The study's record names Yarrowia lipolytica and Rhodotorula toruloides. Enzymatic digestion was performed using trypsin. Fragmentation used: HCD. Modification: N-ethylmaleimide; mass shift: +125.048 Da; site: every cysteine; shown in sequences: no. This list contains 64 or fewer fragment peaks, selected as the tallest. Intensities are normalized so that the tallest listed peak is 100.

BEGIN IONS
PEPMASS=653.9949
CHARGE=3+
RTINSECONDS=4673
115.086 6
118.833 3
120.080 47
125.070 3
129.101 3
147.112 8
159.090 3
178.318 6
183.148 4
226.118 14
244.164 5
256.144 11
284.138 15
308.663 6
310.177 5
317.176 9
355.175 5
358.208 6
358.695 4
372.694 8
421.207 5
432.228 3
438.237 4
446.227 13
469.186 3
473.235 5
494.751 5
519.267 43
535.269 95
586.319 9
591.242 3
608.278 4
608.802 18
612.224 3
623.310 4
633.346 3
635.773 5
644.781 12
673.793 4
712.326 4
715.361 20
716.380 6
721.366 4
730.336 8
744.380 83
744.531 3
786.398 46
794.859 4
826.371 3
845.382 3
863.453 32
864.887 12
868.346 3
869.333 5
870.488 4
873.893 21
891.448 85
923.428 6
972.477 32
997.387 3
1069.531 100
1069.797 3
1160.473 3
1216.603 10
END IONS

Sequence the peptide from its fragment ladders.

The precursor has m/z 653.9949 and charge 3+, which gives a neutral mass of 1958.963 Da.

For the y series, read from the C-terminus and start from water plus a proton (19.018):
y1 147.112: +128.094 = K
y2 244.164: +97.052 = P
y3 358.208: +114.044 = N
y4 473.235: +115.027 = D
y5 586.319: +113.084 = L/I
y6 715.361: +129.042 = E
y7 786.398: +71.037 = A
y8 972.477: +186.079 = W
y9 1069.531: +97.054 = P
y10 1216.603: +147.072 = F
From the final y ion to the full peptide (MH+): 743.37 = a gap of unknown composition

From a start of one proton (1.007), the b ions read from the N-terminal end:
b 519.267: +518.260 = a gap of unknown composition
b 744.380: +225.113 = maybe P + Q; order not shown
b 891.448: +147.068 = F

The steps fix [518.260][225.113]FPWAELDNPK, where a mass stands for residues that they leave open. Leu and Ile weigh the same, so both are written L.

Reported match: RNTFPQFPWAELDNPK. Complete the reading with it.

- RNTF: calculated 518.260, observed 518.260
- PQ: calculated 225.111, observed 225.113
The whole peptide comes to 1958.964 Da, against 1958.963 measured.

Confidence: high
Labelled peaks:
1069.531 y9+
535.269 y9++
891.448 b7+
744.380 b6+
120.080 imm(F)
786.398 y7+
519.267 b4+
863.453 a7+
972.477 y8+
715.361 y6+
608.802 y10++
284.138 int(PW)
226.118 int(PQ)
446.227 b7++
256.144 int(PW-CO)
1216.603 y10+
586.319 y5+
372.694 b6++
147.112 y1+
716.380 a6+
308.663 b5++
358.208 y3+
473.235 y4+
244.164 y2+
494.751 b8++
355.175 b3-NH3+
623.310 b10++
712.326 int(PWAELD)
129.101 y1-H2O+
159.090 imm(W)